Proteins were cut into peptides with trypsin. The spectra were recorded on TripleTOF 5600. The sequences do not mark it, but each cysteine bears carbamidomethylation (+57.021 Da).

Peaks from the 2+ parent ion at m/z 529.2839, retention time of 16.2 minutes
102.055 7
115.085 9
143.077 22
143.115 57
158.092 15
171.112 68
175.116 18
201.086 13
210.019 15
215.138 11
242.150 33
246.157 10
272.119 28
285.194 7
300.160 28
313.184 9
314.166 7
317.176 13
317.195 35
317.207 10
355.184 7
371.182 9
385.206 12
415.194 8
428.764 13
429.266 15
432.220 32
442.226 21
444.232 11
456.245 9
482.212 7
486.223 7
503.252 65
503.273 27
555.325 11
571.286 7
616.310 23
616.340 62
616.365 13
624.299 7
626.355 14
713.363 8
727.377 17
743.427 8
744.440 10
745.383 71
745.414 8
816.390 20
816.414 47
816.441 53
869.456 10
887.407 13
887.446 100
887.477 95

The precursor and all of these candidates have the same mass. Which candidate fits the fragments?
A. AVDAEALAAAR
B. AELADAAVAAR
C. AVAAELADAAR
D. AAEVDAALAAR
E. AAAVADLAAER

AVAAELADAAR, candidate C. Matched b and y ions: 7 for A, 6 for B, 15 for C, 5 for D and 3 for E.

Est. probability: 0.99
Peak annotations:
  175.116 y1
  246.157 y2
  317.195 y3
  432.220 y4
  503.252 y5
  616.340 y6
  745.383 y7
  816.414 y8
  887.446 y9
  444.232 y9^2
  171.112 b2
  242.150 b3
  313.184 b4
  442.226 b5
  626.355 b7
  158.092 y1-NH3
  415.194 y4-NH3
  486.223 y5-NH3
  300.160 y6-NH3^2
  727.377 y7-H2O
  869.456 y9-H2O
  143.115 a2
  285.194 a4
  201.086 internal-AE
  385.206 internal-AAEL
  102.055 immonium E